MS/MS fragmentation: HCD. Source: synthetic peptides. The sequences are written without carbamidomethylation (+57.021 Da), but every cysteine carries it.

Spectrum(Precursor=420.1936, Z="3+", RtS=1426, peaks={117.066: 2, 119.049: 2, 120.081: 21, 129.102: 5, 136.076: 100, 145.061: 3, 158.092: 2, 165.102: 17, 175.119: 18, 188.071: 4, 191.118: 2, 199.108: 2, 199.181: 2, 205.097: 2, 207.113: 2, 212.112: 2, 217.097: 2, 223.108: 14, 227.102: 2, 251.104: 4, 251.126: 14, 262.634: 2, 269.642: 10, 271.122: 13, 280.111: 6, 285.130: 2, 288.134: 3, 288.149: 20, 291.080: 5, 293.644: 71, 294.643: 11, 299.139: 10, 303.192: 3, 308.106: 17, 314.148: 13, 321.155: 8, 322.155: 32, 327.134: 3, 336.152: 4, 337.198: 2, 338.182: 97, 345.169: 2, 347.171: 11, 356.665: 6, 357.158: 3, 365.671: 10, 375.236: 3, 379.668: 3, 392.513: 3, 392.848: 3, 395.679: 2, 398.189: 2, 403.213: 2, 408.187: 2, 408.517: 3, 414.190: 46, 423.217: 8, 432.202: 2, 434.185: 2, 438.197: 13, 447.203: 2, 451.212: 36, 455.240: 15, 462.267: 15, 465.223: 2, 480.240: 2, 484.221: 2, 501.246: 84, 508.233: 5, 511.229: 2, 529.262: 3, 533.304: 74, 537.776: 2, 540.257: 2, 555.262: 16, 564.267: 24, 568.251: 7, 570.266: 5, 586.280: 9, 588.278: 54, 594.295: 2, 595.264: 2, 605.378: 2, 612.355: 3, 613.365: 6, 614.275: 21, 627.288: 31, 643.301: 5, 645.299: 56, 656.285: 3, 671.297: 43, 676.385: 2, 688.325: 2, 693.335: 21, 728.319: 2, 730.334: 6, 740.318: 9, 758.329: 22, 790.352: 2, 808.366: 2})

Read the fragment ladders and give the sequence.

Since the precursor at m/z 420.1936 has charge 3+, its neutral mass is 1257.559 Da.

y series, C-terminal end first, starting from the mass of water plus a proton (19.018):
y1 175.119: +156.101 = R
y2 338.182: +163.063 = Y
y3 501.246: +163.064 = Y
y4 588.278: +87.032 = S
y5 645.299: +57.021 = G
y6 808.366: +163.067 = Y
Gap from the last y ion to MH+: 450.20 = an unassigned stretch

b ladder from the N-terminus, baseline proton = 1.007:
b2 288.149: +287.142 = a gap that could be M + R, or T + W
b3 451.212: +163.063 = Y
b4 614.275: +163.063 = Y
b5 671.297: +57.022 = G
b6 758.329: +87.032 = S
Taking water and the last b ion from MH+ leaves 482.23 = an unassigned stretch

These singly charged ions give only part of the sequence: (287.142 Da)YYGSYYR.

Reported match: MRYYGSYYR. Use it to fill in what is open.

The gap of 287.142 is MR, calculated 287.142.
The whole peptide comes to 1257.560 Da, against 1257.559 measured.

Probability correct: 0.99
Peak labels:
117.066,int(GS-CO)
136.076,imm(Y)
145.061,int(GS)
158.092,y1-NH3
175.119,y1
223.108,int(SY-CO)
251.104,int(SY)
251.126,y3 2+
271.122,b2-NH3
288.149,b2
294.643,y4 2+
299.139,int(YY-CO)
314.148,y5-H2O 2+
321.155,y2-NH3
327.134,int(YY)
336.152,b5 2+
338.182,y2
379.668,b6 2+
395.679,y6-H2O 2+
414.190,p-H2O 3+
423.217,a3
434.185,b3-NH3
451.212,b3
484.221,y3-NH3
501.246,y3
540.257,int(RYYG)
555.262,y8-H2O 2+
564.267,y8 2+
570.266,y4-H2O
586.280,a4
588.278,y4
614.275,b4
627.288,y5-H2O
643.301,a5
645.299,y5
671.297,b5
730.334,a6
740.318,b6-H2O
758.329,b6
790.352,y6-H2O
808.366,y6